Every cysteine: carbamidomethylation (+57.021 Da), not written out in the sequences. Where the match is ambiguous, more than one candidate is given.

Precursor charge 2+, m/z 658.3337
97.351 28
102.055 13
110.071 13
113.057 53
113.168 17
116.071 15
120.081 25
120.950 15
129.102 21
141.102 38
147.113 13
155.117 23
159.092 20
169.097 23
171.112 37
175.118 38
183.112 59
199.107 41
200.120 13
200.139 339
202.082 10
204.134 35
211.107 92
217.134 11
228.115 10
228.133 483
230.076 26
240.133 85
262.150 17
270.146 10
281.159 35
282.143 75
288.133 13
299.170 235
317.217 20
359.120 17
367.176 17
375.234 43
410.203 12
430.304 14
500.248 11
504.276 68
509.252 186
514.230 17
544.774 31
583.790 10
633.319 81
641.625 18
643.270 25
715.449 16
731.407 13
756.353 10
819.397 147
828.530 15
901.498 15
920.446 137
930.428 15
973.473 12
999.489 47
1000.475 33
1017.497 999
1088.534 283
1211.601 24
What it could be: {"NLAPTWEELSR": "99%"}
Modifications: none
Chemical formula: C58H90N16O19
Theoretical neutral mass: 1314.6568 Da
Error: -3.0 ppm
Matched intensity: 84%
Bond coverage: 9 of 10
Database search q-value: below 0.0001
Observed mass: 1314.653 Da
Stretches of unproven order: N1-L2
Peak assignments: 102.055: Imm-E | 141.102: int. AP-CO | 159.092: Imm-W | 169.097: int. AP | 171.112: int. PT-CO | 175.118: y1 | 199.107: int. PT | 200.139: a2 | 211.107: b2-NH3 | 228.133: b2 | 262.150: y2 | 270.146: int. APT | 281.159: b3-H2O | 282.143: b3-NH3 | 288.133: int. TW | 299.170: b3 | 375.234: y3 | 410.203: y6 2+ | 500.248: y8-H2O 2+ | 504.276: y4 | 509.252: y8 2+ | 514.230: int. PTWE | 544.774: y9 2+ | 633.319: y5 | 643.270: int. PTWEE | 756.353: int. PTWEEL | 819.397: y6 | 920.446: y7 | 999.489: y8-H2O | 1000.475: y8-NH3 | 1017.497: y8 | 1088.534: y9

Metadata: Sample source (organism): Canis lupus lupus. enzyme=trypsin. Recorded on Q Exactive.